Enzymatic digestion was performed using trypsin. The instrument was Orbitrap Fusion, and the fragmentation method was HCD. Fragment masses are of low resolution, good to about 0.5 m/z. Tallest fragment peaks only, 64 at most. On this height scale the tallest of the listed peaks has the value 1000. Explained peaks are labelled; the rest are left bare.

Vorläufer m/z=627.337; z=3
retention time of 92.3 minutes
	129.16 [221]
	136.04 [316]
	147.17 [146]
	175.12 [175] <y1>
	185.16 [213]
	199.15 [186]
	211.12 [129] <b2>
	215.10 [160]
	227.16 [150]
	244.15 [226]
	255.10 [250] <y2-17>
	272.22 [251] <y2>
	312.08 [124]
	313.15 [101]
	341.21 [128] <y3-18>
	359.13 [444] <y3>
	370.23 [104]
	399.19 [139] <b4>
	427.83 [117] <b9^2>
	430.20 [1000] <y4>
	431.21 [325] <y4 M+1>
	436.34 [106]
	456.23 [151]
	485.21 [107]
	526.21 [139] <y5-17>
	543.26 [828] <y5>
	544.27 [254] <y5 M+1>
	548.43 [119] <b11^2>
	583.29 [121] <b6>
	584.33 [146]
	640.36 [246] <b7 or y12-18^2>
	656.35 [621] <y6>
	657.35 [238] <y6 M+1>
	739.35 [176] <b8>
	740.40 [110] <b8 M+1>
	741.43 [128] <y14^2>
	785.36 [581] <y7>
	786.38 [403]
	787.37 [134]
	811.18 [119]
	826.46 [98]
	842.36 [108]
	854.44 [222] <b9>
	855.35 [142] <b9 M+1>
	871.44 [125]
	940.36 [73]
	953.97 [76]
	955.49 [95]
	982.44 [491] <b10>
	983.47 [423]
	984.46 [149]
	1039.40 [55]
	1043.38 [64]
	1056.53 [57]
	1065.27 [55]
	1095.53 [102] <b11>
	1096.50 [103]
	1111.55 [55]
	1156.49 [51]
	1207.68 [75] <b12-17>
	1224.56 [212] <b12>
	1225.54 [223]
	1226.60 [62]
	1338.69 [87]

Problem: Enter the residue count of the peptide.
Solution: It contains 18 residues.

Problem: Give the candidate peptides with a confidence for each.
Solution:
* IPGMPSGVDQLELLASPR (confident, 98%)

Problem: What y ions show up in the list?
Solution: y1, y2, y3, y4, y5, y6, y7 and y14.